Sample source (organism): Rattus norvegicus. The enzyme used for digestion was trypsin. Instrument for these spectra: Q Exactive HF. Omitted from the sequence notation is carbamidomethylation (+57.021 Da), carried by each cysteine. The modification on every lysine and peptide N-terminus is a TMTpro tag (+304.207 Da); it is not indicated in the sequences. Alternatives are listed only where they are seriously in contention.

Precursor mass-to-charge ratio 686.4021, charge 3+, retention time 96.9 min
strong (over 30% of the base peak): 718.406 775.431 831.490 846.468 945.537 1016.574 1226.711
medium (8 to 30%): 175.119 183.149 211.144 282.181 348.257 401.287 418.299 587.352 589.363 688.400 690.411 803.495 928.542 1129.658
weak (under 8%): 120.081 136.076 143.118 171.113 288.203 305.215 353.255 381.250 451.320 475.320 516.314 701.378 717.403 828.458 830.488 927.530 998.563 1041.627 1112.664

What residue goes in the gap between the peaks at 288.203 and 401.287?
With a residue mass of 113.084, leucine or isoleucine (L/I) matches the gap of 113.084.

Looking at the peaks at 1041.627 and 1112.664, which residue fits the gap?
The spacing comes out at 71.037. That corresponds to alanine (A), residue mass 71.037.

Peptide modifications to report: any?
Nope.

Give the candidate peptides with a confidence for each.
1. LGNELPLAVASTADLIR (confidence 0.99)

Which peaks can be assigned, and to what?
175.119 -> y1, 288.203 -> y2, 401.287 -> y3, 516.314 -> y4, 587.352 -> y5, 688.400 -> y6, 775.431 -> y7, 846.468 -> y8, 945.537 -> y9, 1016.574 -> y10, 1129.658 -> y11, 1226.711 -> y12, 418.299 -> b1, 475.320 -> b2, 589.363 -> b3, 718.406 -> b4, 831.490 -> b5, 928.542 -> b6, 1041.627 -> b7, 1112.664 -> b8, 828.458 -> y8-H2O, 927.530 -> y9-H2O, 998.563 -> y10-H2O, 701.378 -> b4-NH3, 690.411 -> a4, 803.495 -> a5, 143.118 -> int. AV-CO, 171.113 -> int. AV, 183.149 -> int. LP-CO, 211.144 -> int. LP, 282.181 -> int. PLA, 381.250 -> int. PLAV, 305.215 -> whole tag

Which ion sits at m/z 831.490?
Ion: b5. m/z: 831.490. Corresponds to the first 5 residues (LGNEL), charge 1+.

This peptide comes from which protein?
LAS1-like, ribosome biogenesis factor (Las1l, A0A096MJM8), residues 65 to 81 (other genes whose proteins hold it: 1).

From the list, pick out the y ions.
y1, y2, y3, y4, y5, y6, y7, y8, y9, y10, y11 and y12.